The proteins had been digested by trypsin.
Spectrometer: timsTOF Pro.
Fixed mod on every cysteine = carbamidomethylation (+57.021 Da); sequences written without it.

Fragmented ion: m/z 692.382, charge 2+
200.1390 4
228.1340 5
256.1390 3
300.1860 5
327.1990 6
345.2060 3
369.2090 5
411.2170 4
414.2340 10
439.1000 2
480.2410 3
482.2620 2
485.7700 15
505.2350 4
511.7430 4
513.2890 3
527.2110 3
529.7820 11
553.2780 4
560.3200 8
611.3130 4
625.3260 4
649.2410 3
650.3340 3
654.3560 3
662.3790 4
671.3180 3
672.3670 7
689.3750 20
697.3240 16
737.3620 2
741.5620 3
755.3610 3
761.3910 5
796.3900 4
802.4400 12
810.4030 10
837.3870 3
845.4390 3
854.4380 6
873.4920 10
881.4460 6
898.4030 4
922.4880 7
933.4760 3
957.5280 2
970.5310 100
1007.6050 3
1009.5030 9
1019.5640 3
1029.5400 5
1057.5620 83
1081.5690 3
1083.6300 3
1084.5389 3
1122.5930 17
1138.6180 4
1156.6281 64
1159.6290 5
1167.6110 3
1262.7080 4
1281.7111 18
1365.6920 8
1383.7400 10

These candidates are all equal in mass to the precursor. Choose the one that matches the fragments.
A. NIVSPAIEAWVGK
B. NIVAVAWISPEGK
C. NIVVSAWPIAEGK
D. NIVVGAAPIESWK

It's A: NIVSPAIEAWVGK. b and y ion matches: 12 for A, 4 for B, 4 for C and 4 for D.

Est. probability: 99%
Ion assignments: y5 at 560.3200; y6 at 689.3750; y7 at 802.4400; y8 at 873.4920; y9 at 970.5310; y9++ at 485.7700; y10 at 1057.5620; y11 at 1156.6281; b2 at 228.1340; b3 at 327.1990; b4 at 414.2340; b10 at 1081.5690; y11-H2O at 1138.6180; a2 at 200.1390; internal PAIEA at 482.2620